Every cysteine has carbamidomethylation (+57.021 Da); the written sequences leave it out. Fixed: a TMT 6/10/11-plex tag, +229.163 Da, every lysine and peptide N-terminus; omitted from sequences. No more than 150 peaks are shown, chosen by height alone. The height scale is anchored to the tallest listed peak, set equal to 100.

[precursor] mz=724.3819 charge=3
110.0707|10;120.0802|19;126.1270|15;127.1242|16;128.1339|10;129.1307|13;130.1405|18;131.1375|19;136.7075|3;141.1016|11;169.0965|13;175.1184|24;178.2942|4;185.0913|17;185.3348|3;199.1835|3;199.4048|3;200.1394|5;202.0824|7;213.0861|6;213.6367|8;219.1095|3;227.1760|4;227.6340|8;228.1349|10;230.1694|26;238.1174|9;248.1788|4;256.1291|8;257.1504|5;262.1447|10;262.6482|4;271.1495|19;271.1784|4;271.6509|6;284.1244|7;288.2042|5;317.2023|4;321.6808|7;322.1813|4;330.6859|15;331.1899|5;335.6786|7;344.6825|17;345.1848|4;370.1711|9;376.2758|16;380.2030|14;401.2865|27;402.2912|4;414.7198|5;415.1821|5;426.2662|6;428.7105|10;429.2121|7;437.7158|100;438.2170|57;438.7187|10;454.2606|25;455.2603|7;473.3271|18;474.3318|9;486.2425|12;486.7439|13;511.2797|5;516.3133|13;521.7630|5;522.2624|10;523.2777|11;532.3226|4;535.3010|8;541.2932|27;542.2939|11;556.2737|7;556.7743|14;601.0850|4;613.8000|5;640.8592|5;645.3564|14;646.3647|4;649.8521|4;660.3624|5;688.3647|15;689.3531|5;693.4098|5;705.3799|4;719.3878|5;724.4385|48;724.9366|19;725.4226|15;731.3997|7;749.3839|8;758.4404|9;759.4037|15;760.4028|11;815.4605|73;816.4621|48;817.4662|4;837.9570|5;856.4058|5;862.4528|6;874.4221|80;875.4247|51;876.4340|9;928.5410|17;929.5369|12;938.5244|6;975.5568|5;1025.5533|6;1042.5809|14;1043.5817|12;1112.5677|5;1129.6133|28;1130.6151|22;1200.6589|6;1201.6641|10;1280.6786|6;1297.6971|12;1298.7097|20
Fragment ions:
y1 +R: 175.12
y2 +I: 288.20
y3 +I: 401.29
y4 +D: 516.31
y5 +E: 645.36
y6 +L: 758.44
y7 +G: 815.46
y8 +L: 928.54
y9 +N: 1042.58
y10 +S: 1129.61
y11 +A: 1200.66
y12 +P: 1297.70
b1 +S: 317.20
b2 +H: 454.26
b2 2+: 227.63
b3 +S: 541.29
b3 2+: 271.15
b4 +F: 688.36
b4 2+: 344.68
b5 +A: 759.40
b5 2+: 380.20
b6 +D: 874.42
b6 2+: 437.72
b7 2+ +P: 486.24
b8 2+ +A: 521.76
y2-NH3: 271.18
y9-NH3: 1025.55
y12-NH3: 1280.68
b3-H2O: 523.28
b3-H2O 2+: 262.14
b4-H2O 2+: 335.68
b6-H2O: 856.41
b6-H2O 2+: 428.71
b9-H2O 2+: 556.27
a2: 426.27
a4: 660.36
a5: 731.40
internal-PA-CO: 141.10
internal-PA: 169.10
internal-DP-CO: 185.09
internal-NL-CO: 200.14
internal-SN: 202.08
internal-DP: 213.09
internal-II: 227.18
internal-NL: 228.13
internal-PAS-H2O: 238.12
internal-PAS: 256.13
internal-ADP: 284.12
internal-PASN: 370.17
internal-GLED: 415.18
imm. H: 110.07
imm. F: 120.08
tag ion: 230.17
tag reporter: 126.13
tag reporter: 127.12
tag reporter: 128.13
tag reporter: 129.13
tag reporter: 130.14
tag reporter: 131.14
b3-H2O 2+ 13C: 262.65
b3 2+ 13C: 271.65
b4 2+ 13C: 345.18
y3 13C: 402.29
b6-H2O 2+ 13C: 429.21
b6 2+ 13C: 438.22
b6 2+ 13C2: 438.72
b2 13C: 455.26
b7 2+ 13C: 486.74
b3 13C: 542.29
y5 13C: 646.36
b5 13C: 760.40
y7 13C: 816.46
y7 13C2: 817.47
b6 13C: 875.42
b6 13C2: 876.43
y8 13C: 929.54
y9 13C: 1043.58
y10 13C: 1130.62
Interpretation: SHSFADPASNLGLEDIIR - 99%
PTMs: only the fixed ones; Calculated mass: 2170.1221 Da; Precursor mass error: +0.8 ppm; Matched intensity: 78%; Cleavages seen: 17 of 17; Organism: Mus musculus; Precursor neutral mass: 2170.124 Da; Residues the ladder does not order: none

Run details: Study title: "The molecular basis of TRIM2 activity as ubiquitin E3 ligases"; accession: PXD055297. Species in the dataset: Homo sapiens and Mus musculus. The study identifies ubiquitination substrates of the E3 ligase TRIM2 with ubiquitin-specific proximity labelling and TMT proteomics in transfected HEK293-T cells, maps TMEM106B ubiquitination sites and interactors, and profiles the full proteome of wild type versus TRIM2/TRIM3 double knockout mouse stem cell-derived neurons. Sample details: method: TMT isobaric labelling, high pH reversed-phase fractionation, nanoLC-MS/MS DDA; fraction: fraction 11. Cleavage enzyme: trypsin. The data were collected using HCD fragmentation.